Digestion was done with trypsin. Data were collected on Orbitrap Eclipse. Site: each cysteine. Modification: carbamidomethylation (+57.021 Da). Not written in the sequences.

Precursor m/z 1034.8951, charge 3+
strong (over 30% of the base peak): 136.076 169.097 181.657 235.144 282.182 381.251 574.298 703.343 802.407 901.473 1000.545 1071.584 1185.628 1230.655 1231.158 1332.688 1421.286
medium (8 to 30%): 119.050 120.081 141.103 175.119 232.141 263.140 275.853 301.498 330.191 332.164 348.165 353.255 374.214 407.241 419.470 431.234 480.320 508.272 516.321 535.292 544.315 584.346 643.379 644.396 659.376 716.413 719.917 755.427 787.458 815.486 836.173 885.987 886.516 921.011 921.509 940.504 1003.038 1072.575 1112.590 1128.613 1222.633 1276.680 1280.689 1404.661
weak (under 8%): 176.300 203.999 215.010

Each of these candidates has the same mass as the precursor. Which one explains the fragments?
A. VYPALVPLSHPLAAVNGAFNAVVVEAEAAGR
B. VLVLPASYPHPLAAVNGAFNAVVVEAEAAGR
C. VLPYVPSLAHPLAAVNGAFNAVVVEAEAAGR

Answer: A
Matching the b and y ions to the spectrum gives 17 for A, 12 for B and 12 for C.

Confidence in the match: confident
Labelled peaks:
mz,ion
901.473,y9
282.182,int. PAL
802.407,y8
1000.545,y10
1231.158,y25^2+i
381.251,int. PALV
235.144,a2
1332.688,y13
1185.628,y12
703.343,y7
1071.584,y11
1230.655,y25^2
574.298,y6
136.076,Imm-Y
169.097,int. PA
544.315,b5
263.140,b2
120.081,Imm-F
643.379,b6
885.987,b18^2
374.214,y4
141.103,int. PA-CO
516.321,a5
175.119,y1
431.234,b4
332.164,int. YPA
232.141,y2